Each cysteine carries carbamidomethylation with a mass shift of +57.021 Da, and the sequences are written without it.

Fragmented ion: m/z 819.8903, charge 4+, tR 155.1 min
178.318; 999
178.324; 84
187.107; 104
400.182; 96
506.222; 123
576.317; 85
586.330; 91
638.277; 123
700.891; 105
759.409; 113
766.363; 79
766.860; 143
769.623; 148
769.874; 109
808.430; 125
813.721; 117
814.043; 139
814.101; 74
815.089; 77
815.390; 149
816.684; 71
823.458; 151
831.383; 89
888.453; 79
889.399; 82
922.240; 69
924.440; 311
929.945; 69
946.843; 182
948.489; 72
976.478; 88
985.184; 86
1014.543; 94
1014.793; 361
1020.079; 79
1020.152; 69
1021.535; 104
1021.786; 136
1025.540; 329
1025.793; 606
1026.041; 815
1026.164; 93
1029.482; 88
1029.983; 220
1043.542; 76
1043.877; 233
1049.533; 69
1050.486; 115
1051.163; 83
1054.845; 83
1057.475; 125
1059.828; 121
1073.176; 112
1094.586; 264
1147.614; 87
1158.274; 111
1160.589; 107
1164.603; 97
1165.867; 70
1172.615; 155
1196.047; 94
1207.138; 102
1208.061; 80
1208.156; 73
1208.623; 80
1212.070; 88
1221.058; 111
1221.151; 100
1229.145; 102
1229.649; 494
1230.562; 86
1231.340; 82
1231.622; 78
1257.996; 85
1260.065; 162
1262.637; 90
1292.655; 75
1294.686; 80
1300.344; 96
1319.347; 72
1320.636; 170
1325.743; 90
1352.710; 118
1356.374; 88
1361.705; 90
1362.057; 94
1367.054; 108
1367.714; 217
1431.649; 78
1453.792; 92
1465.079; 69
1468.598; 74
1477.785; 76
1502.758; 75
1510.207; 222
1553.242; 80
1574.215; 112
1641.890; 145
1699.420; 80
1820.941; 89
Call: SDFGVDLPVQQWLDEDDHLYEETLREK (fairly confident)
Modified residues: none
Chemical formula: C145H214N36O51
Calculated mass: 3275.5259 Da
Intensity explained: 16%
Measured neutral mass: 3275.532 Da
Ion assignments: 506.222: b5, 638.277: c6, 759.409: z6, 766.363: z12^2, 766.860: z12^2 13C, 815.390: prec-H2O^4, 831.383: b8, 888.453: z7, 924.440: y22^3, 976.478: y24^3, 1020.152: z25^3, 1049.533: y8-H2O, 1057.475: c18^2, 1164.603: z9, 1260.065: c21^2, 1320.636: z21^2, 1431.649: c24^2, 1502.758: c13, 1574.215: c26^2

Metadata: Sample details: organism: Homo sapiens; method: Orbitrap Fusion Lumos, trypsin digest, EThcD. Cleaved with trypsin. These are EThcD spectra.